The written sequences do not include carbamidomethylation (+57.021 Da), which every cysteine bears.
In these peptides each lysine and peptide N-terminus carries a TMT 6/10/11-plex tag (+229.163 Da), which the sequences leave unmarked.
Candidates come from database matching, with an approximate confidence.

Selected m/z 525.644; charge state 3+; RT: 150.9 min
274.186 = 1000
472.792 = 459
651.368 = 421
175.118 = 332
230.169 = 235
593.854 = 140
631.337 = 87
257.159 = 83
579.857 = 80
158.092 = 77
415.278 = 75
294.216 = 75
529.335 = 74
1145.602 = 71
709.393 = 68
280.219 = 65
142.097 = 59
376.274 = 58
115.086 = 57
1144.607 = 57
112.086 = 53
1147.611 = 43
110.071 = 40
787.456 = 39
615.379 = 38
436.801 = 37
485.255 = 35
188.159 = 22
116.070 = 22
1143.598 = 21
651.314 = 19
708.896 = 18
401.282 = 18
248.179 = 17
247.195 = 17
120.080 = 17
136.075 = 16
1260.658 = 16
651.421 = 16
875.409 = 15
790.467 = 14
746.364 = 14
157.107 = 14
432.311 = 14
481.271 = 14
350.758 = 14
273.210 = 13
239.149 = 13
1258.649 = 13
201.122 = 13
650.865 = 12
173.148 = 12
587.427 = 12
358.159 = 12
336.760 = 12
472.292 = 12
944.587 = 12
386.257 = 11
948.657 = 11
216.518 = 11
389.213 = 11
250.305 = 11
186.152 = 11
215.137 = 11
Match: KIEDLEDVR [firm]
PTMs: only the fixed ones; Molecular formula: C63[13C]8H121N15[15N]2O22; Theoretical neutral mass: 1573.9081 Da; Intensity explained: 73%; Bonds covered: 8 of 8; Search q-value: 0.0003; Source protein: Dynein gamma chain, flagellar outer arm (ODA2, Q39575); Position in protein: 1086-1094; Species: Chlamydomonas reinhardtii; Measured neutral mass: 1573.910 Da; Order not fixed by the main ion series: none
What each peak is: 175.118 y_1, 274.186 y_2, 389.213 y_3, 631.337 y_5, 746.364 y_6, 875.409 y_7, 587.427 b_1, 294.216 b_1²⁺, 350.758 b_2²⁺, 415.278 b_3²⁺, 472.792 b_4²⁺, 529.335 b_5²⁺, 593.854 b_6²⁺, 651.368 b_7²⁺, 157.107 y_1-H2O, 158.092 y_1-NH3, 257.159 y_2-NH3, 358.159 internal IED, 112.086 immonium R-NH3, 230.169 cleaved tag

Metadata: Sample organism: Chlamydomonas reinhardtii. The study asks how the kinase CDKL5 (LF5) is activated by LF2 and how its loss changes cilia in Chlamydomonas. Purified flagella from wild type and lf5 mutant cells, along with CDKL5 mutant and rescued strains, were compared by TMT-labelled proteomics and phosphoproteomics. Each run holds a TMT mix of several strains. Experimental condition: method: TMT 6-plex, Q Exactive Plus. The peptides result from digestion with trypsin. Ion dissociation was performed by HCD.